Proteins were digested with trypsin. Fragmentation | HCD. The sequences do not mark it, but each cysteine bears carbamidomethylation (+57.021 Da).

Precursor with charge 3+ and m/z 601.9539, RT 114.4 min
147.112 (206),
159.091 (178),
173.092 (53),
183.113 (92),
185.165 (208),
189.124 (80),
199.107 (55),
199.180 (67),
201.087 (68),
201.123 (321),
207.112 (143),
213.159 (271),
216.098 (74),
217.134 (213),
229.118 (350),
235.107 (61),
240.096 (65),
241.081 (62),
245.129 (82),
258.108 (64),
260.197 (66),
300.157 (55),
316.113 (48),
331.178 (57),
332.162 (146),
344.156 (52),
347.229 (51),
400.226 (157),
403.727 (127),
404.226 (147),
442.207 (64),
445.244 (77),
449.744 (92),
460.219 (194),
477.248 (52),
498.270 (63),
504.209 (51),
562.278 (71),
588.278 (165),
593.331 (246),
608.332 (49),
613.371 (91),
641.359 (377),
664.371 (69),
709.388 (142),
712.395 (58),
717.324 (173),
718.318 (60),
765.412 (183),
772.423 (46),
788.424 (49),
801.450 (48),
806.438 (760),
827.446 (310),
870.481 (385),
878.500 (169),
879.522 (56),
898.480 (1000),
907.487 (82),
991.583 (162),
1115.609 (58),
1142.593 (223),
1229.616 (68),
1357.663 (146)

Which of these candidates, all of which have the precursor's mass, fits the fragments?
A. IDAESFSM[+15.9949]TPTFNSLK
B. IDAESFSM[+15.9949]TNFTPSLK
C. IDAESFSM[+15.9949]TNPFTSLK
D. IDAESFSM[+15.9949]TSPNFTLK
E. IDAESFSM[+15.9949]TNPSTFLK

Best fit: A
b and y ions matched to peaks: 10 for A, 8 for B, 8 for C, 7 for D and 7 for E.

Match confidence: 99%
Peak labels: 147.112 y(1); 201.123 a(2); 229.118 b(2); 260.197 y(2); 300.157 b(3); 316.113 int(DAE); 347.229 y(3); 403.727 y(7)²⁺; 445.244 y(8)-H2O²⁺; 460.219 int(PTFN); 562.278 y(10)-H2O²⁺; 608.332 y(5); 709.388 y(6); 788.424 y(7)-H2O; 806.438 y(7); 907.487 y(8)
Another precursor seems to contribute: VLILTAPTFTK, 2+, precursor 602.37. Ions: 213.159 b(2); 593.331 y(5); 765.412 y(7); 878.500 y(8); 991.583 y(9)